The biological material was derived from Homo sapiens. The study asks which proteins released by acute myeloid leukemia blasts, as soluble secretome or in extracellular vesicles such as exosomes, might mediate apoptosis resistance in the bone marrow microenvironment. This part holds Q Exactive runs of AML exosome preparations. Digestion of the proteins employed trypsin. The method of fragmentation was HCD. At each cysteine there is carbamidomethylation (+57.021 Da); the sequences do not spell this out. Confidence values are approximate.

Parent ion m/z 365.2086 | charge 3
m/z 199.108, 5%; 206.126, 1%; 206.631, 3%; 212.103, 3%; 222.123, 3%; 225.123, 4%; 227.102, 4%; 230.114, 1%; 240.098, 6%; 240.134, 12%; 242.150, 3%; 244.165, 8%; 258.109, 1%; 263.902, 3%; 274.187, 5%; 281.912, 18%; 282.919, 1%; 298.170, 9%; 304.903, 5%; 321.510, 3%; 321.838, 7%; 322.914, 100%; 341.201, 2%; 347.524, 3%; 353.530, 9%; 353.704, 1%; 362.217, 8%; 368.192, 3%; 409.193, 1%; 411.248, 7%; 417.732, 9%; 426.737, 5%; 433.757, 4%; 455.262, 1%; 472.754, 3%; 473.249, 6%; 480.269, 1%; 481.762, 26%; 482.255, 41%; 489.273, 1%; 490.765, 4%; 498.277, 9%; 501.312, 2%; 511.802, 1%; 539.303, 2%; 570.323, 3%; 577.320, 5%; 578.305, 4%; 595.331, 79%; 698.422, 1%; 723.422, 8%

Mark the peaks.
y5 at 595.331; b4-NH3 at 482.255; y8-H2O++ at 481.762; y7-H2O++ at 417.732; y5++ at 298.170; y4 at 498.277; y6 at 723.422; y6++ at 362.217; y3 at 411.248; QE-H2O internal at 240.098; y2 at 274.187; y5-H2O at 577.320; y7++ at 426.737; b2-NH3 at 225.123; y8++ at 490.765; y5-NH3 at 578.305; b2 at 242.150; y4-H2O at 480.269; y6-NH3++ at 353.704; y3++ at 206.126; QE internal at 258.109; QE-CO internal at 230.114

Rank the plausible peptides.
LQEKPSHVR
P(correct): 0.99

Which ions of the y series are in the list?
y2, y3, y4, y5, y6, y7 and y8.

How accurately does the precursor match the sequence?
m/z calculated: 365.2086. Resulting error: 0.0 ppm.

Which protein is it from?
Serine protease inhibitor Kazal-type 5 (SPINK5, Q9NQ38), residues 966 to 974.

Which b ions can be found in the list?
b2.